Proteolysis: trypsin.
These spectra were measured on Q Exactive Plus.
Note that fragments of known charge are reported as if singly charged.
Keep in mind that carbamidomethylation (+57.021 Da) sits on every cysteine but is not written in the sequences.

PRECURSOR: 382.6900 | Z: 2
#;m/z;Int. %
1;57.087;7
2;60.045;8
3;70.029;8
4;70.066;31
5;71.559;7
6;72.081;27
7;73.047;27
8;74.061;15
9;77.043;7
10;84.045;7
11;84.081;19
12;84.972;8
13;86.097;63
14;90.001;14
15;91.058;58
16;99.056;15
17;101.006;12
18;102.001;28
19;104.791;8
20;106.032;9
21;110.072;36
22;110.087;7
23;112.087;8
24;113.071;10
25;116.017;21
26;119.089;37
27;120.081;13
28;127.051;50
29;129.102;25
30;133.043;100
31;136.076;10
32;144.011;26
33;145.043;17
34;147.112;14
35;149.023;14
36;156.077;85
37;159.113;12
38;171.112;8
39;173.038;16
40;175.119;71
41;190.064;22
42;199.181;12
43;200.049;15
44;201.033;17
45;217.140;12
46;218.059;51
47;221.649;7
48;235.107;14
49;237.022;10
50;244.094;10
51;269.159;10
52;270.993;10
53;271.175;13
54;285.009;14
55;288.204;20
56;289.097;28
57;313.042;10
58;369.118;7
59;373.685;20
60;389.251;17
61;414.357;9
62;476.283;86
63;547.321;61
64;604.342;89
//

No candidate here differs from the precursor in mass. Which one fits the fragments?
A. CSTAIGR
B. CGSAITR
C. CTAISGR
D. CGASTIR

D - CGASTIR.

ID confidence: almost certain, 99%
Labelled peaks: Imm-S = 60.045 | Imm-T = 74.061 | Imm-L/I = 86.097 | Imm-R-NH3 = 112.087 | a1 = 133.043 | y1 = 175.119 | a2 = 190.064 | b2-H2O = 200.049 | b2 = 218.059 | y2-NH3 = 271.175 | y2 = 288.204 | b3 = 289.097 | precursor-H2O++ = 373.685 | y3 = 389.251 | y4 = 476.283 | y5 = 547.321 | y6 = 604.342